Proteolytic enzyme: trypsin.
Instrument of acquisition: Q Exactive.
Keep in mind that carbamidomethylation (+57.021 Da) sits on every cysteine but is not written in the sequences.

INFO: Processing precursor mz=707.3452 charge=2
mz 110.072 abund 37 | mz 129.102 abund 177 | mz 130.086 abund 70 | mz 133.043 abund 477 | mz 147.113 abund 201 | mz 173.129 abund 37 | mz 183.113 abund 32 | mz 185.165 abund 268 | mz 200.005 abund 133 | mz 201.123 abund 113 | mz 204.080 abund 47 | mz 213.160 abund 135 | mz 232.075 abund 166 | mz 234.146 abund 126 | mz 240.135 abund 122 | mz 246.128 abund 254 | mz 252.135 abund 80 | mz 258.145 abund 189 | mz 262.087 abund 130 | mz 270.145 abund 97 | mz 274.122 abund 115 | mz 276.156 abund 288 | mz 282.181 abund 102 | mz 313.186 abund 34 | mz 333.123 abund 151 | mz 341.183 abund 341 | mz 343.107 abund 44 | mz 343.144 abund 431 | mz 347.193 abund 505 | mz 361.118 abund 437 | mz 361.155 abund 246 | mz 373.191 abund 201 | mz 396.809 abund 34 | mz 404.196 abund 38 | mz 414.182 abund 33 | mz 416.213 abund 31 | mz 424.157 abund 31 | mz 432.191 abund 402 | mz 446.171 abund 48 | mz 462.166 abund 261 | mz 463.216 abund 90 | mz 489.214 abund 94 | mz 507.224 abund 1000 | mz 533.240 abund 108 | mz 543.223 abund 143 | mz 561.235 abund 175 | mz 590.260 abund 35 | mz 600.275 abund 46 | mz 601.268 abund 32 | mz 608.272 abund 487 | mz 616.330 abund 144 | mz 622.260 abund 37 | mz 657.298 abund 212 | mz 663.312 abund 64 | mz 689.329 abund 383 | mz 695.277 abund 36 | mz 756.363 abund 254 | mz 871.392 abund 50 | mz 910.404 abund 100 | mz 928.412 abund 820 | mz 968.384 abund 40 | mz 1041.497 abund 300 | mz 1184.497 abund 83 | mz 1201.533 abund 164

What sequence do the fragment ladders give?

Precursor m/z 707.3452 at 2+ works out to 1412.676 Da neutral mass.

y ions, from the C-terminus, starting at water plus a proton (19.018):
y1 147.113: +128.095 = K
y2 234.146: +87.033 = S
y4 463.216: +229.070 = a gap (could be D + N, in either order)
y5 600.275: +137.059 = H
y6 657.298: +57.023 = G
y7 756.363: +99.065 = V
y8 871.392: +115.029 = D
y9 928.412: +57.020 = G
y10 1041.497: +113.085 = L/I
y11 1201.533: +160.036 = C(+57.02)
From: last y ion; to: whole peptide (MH+); difference: 212.15 = a gap (could be L/I + V, in either order)

b ladder from the N-terminus, baseline proton = 1.007:
b2 213.160: +212.153 = a gap (could be L/I + V, in either order)
b3 373.191: +160.031 = C(+57.02)

These steps get as far as <212.153>CLGDVGH<229.070>SK, leaving the gaps open. Any L could be I.

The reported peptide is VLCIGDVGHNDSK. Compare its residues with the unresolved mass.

- VL: calculated 212.152, observed 212.153
- ND: calculated 229.070, observed 229.070
Its calculated mass is 1412.672 Da, and the precursor gives 1412.676.

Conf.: very strong, 99%
Fragment annotation: immonium H 110.072 | y1-H2O 129.102 | y1-NH3 130.086 | immonium C(cam) 133.043 | y1 147.113 | a2 185.165 | b2 213.160 | y2 234.146 | b3 373.191 | int. GHND 424.157 | int. CIGD 446.171 | y4 463.216 | y5 600.275 | y11++ 601.268 | y6 657.298 | y7 756.363 | y8 871.392 | y9-H2O 910.404 | y9 928.412 | y10 1041.497 | y11-NH3 1184.497 | y11 1201.533